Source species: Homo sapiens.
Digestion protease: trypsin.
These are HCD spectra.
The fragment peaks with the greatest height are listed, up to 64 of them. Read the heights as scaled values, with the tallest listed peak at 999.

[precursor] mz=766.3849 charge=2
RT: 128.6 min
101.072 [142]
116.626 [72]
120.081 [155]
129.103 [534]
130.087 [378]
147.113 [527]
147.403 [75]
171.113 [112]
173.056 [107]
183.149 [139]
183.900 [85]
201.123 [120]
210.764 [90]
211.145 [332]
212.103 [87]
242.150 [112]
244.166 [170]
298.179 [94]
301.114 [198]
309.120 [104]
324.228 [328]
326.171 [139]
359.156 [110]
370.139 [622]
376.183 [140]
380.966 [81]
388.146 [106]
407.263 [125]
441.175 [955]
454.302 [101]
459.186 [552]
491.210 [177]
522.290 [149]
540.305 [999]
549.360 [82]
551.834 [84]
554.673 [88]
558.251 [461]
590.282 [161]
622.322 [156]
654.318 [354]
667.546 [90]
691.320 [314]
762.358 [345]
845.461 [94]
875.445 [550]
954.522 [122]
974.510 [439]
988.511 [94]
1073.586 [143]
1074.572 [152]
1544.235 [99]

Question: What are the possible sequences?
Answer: (carb)-EQSAVVLATVDNDK
Probability correct: 99%

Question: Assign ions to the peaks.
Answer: y1 = 147.113, y3 = 376.183, y4 = 491.210, y5 = 590.282, y6 = 691.320, y7 = 762.358, y8 = 875.445, y9 = 974.510, y10 = 1073.586, b1 = 173.056, b2 = 301.114, b3 = 388.146, b4 = 459.186, b5 = 558.251, y1-H2O = 129.103, y1-NH3 = 130.087, y3-NH3 = 359.156, b3-H2O = 370.139, b4-H2O = 441.175, int. AV = 171.113, int. TV = 201.123, imm Q = 101.072

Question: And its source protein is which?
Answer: Regucalcin (RGN, Q15493), residues 84 to 97.

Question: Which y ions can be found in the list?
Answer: y1, y3, y4, y5, y6, y7, y8, y9 and y10.

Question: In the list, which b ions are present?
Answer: b1, b2, b3, b4 and b5.

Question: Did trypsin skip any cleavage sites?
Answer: Count: 0.